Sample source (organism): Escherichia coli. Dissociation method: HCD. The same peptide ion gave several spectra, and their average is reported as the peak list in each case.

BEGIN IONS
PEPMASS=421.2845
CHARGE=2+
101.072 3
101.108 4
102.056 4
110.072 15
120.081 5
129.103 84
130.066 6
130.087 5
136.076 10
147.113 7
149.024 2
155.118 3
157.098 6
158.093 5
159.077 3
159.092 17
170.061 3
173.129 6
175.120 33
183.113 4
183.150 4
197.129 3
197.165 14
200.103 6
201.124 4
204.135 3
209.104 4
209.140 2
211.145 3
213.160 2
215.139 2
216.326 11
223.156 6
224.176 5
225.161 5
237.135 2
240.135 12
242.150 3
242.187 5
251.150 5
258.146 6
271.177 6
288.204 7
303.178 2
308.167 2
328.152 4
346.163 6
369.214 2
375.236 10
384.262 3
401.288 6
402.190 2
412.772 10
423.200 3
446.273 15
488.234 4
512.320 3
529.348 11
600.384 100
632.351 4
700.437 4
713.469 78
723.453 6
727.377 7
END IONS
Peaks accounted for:
175.120,y1
288.204,y2
401.288,y3
529.348,y4
600.384,y5
713.469,y6
242.187,b2
158.093,y1-NH3
271.177,y2-NH3
384.262,y3-NH3
512.320,y4-NH3
224.176,b2-H2O
225.161,b2-NH3
101.108,a1
412.772,precursor-NH3++
200.103,int. AQ
242.150,int. QL
101.072,Q immonium
Peptide: KLAQLLR
Assignment confidence: almost certain
Modified residues: none; Calculated monoisotopic mass: 840.5545 Da; Matched intensity: 47%; Cleavages seen: 6 of 6; Protein: Pyruvate dehydrogenase [ubiquinone] (poxB, P07003); Taxon: Escherichia coli; Order not shown by the fragments: none